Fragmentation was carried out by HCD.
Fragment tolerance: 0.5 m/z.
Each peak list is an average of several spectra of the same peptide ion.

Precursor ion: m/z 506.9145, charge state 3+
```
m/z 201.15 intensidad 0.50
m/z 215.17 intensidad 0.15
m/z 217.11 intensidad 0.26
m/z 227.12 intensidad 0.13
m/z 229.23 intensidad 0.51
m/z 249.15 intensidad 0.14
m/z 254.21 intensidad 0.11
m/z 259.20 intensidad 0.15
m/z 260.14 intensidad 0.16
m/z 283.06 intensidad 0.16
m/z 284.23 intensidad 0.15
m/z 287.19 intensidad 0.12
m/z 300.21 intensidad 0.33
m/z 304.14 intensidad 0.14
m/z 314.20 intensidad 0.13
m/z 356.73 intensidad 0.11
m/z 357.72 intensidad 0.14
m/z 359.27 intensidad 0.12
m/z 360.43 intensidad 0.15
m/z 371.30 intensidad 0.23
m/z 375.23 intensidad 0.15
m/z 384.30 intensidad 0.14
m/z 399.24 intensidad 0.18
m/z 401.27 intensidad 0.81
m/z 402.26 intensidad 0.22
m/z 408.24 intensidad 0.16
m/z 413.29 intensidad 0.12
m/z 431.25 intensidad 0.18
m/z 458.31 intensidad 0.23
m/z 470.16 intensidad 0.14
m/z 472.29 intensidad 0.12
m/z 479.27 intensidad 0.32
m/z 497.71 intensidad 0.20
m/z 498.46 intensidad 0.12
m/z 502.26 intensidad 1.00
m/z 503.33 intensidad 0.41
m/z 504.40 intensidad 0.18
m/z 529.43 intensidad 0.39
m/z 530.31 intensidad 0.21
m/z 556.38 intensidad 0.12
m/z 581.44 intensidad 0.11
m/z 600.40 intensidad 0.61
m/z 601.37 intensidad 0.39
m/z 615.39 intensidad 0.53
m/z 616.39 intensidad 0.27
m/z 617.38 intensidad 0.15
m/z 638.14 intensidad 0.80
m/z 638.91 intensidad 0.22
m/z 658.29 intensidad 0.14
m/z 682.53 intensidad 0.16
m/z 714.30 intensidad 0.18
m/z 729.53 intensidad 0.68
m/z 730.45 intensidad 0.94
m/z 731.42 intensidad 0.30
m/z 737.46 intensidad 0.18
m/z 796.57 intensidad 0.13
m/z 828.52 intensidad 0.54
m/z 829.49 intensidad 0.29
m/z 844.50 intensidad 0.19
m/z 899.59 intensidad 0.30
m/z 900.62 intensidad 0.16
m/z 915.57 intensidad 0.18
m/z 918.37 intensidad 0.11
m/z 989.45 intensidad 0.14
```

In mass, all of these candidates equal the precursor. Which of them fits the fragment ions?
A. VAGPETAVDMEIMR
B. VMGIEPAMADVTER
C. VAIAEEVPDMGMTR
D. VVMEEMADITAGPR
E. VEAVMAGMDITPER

Selected: E, VEAVMAGMDITPER. Matched b and y ion counts: 0 for A, 8 for B, 1 for C, 2 for D and 15 for E.

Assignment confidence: confident, 99%
Fragment annotation: y2 at 304.14, y3 at 401.27, y4 at 502.26, y5 at 615.39, y6 at 730.45, y7++ at 431.25, y9 at 989.45, b2 at 229.23, b3 at 300.21, b4 at 399.24, b7 at 658.29, y2-NH3 at 287.19, a2 at 201.15, a4 at 371.30, y3 13C at 402.26, y4 13C at 503.33, y5 13C at 616.39, y6 13C at 731.42